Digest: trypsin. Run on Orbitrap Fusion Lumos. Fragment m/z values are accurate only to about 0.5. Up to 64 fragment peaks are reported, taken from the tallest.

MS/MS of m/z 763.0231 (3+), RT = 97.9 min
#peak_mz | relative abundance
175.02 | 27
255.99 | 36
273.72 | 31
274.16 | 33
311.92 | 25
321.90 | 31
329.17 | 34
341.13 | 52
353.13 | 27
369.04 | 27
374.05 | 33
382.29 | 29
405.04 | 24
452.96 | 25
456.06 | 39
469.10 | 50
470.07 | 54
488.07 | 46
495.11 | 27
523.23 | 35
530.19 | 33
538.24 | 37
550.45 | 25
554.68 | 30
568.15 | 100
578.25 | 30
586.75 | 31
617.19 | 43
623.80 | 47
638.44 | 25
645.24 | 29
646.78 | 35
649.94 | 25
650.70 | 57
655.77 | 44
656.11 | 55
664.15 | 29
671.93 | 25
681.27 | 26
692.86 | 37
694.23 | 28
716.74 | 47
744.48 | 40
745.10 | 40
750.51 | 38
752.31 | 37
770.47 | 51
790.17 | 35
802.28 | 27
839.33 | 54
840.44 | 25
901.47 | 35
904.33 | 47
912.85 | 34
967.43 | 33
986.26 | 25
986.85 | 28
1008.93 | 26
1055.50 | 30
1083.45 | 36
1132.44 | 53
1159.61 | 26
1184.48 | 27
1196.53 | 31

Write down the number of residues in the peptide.
Length: 23 residues.

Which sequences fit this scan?
DGTITAASSSSINDGASALVM[+15.9949]M[+15.9949]R 99%

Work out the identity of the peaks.
175.02 = y1, 255.99 = b3-H2O, 274.16 = b3, 341.13 = y5++, 369.04 = b4-H2O, 469.10 = y3, 488.07 = b5, 568.15 = y4, 655.77 = y12++, 664.15 = y5-NH3, 681.27 = y5, 752.31 = y6, 839.33 = y7, 840.44 = y7 isotope, 967.43 = y9, 1196.53 = y11

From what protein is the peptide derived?
Acetyl-CoA C-acyltransferase (H16_A0170, Q0KF99), residues 238 to 260.

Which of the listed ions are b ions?
b3 and b5.

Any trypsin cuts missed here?
It has none.

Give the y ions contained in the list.
y1, y3, y4, y5, y6, y7, y9, y11 and y12.